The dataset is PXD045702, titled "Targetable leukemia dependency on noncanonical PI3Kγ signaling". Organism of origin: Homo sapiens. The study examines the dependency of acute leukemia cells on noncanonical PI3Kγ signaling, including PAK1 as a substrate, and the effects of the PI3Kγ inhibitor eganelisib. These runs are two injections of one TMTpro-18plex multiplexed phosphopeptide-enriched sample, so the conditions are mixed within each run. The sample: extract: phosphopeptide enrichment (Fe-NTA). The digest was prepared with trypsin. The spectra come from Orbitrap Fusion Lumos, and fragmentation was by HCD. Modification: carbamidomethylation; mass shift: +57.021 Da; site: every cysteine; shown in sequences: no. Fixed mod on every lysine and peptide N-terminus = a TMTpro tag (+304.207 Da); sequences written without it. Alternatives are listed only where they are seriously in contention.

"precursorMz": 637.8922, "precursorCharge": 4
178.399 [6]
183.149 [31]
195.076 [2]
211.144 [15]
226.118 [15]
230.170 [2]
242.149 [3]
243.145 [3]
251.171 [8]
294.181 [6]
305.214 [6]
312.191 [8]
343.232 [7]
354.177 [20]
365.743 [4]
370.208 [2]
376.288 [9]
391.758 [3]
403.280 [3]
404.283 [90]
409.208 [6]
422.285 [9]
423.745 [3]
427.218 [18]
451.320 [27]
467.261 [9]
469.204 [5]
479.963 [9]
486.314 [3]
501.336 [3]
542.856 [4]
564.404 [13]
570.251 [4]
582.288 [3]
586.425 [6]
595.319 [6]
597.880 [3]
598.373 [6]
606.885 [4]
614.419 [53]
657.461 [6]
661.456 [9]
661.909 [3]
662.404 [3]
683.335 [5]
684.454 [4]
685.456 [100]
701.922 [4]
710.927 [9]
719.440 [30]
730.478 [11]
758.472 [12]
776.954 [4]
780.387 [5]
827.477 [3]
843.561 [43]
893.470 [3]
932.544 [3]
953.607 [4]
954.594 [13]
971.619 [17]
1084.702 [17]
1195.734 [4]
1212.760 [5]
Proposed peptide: VPLAPITDPQQLQLS[Dehydrated]PLK (probable)
Molecular formula: C106[13C]14H200N24[15N]4O31; Calculated mass: 2547.5285 Da; Error: +4.4 ppm; Cleavages seen: 15 of 17; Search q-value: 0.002; Protein: Ribonucleoside-diphosphate reductase subunit M2 (RRM2, P31350); Location: 6-23; Measured neutral mass: 2547.540 Da; Order not fixed by the main ion series: P5-I6, P9-Q10
Peak assignments: 451.320 = y(1); 564.404 = y(2); 661.456 = y(3); 730.478 = y(4); 365.743 = y(4)++; 843.561 = y(5); 422.285 = y(5)++; 971.619 = y(6); 486.314 = y(6)++; 1084.702 = y(7); 542.856 = y(7)++; 1212.760 = y(8); 606.885 = y(8)++; 719.440 = y(10)++; 776.954 = y(11)++; 827.477 = y(12)++; 932.544 = y(14)++; 404.283 = b(1); 501.336 = b(2); 614.419 = b(3); 685.456 = b(4); 953.607 = y(6)-H2O; 954.594 = y(6)-NH3; 1195.734 = y(8)-NH3; 597.880 = y(8)-H2O++; 598.373 = y(8)-NH3++; 661.909 = y(9)-H2O++; 662.404 = y(9)-NH3++; 710.927 = y(10)-NH3++; 376.288 = a(1); 586.425 = a(3); 657.461 = a(4); 183.149 = int(PL-CO); 211.144 = int(PL); 226.118 = int(PQ); 242.149 = int(QL); 294.181 = int(PIT-H2O); 312.191 = int(PIT); 354.177 = int(PQQ); 370.208 = int(QQL); 427.218 = int(PITD); 467.261 = int(PQQL); 469.204 = int(DPQQ); 595.319 = int(PQQLQ); 305.214 = whole tag